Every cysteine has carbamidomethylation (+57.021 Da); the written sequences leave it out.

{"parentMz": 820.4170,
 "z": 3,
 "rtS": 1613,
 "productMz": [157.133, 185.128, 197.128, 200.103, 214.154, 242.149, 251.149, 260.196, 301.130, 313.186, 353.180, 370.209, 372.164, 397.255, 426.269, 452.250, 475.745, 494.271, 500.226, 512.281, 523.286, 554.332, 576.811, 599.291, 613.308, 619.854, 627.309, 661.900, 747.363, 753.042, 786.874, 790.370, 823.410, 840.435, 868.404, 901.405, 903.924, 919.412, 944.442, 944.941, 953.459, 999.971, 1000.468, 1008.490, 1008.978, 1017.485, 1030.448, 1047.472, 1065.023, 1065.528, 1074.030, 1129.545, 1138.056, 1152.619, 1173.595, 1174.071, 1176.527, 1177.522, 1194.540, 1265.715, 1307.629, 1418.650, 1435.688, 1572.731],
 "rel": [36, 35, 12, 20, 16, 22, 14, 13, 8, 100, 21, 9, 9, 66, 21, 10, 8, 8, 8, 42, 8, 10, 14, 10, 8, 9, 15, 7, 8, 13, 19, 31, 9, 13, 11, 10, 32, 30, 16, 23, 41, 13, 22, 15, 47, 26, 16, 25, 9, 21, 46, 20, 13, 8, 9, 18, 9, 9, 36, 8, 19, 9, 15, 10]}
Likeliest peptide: LAQLQVAYHQLFQEYDN[Deamidated]HIK [99%]
Modified residues: deamidation on N17 | Molecular formula: C113H167N29O33 | Calculated monoisotopic mass: 2458.2281 Da | Precursor error: +0.4 ppm | Intensity explained: 82% | From protein: NF-kappa-B essential modulator (IKBKG, Q9Y6K9) | Position in protein: 227-246
Interpreted peaks: 313.186 is b3 | 397.255 is y3 | 1008.978 is y16-NH3++ | 1074.030 is y17++ | 512.281 is y4 | 953.459 is y15++ | 157.133 is a2 | 1194.540 is y9 | 185.128 is b2 | 903.924 is y14++ | 790.370 is y6 | 919.412 is y7 | 1017.485 is y16++ | 1047.472 is y8 | 944.941 is y15-NH3++ | 242.149 is int(QL) | 426.269 is b4 | 1065.528 is y17-H2O++ isotope | 200.103 is int(AQ) | 1129.545 is y18-NH3++ | 1307.629 is y10 | 786.874 is y12++ | 1030.448 is y8-NH3 | 214.154 is int(QL-CO) | 627.309 is y5 | 1435.688 is y11 | 1008.490 is y16-H2O++ | 576.811 is b10++ | 251.149 is int(HI) | 260.196 is y2 | 1138.056 is y18++ | 868.404 is y13++ | 554.332 is b5 | 1572.731 is y12 | 901.405 is y7-H2O | 1177.522 is y9-NH3 | 1065.023 is y17-H2O++ | 370.209 is int(QLQ) | 1418.650 is y11-NH3 | 1176.527 is y9-H2O | 372.164 is int(AYH) | 500.226 is int(AYHQ) | 1152.619 is b10 | 494.271 is y4-H2O | 301.130 is int(YH)

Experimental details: The sample was obtained from Homo sapiens. Sample details: strain: HEK293T; material: virus-like particles; genotype: GAG-NEMO (IKBKG) bait. Enzyme: trypsin. The peptide ions were fragmented by HCD.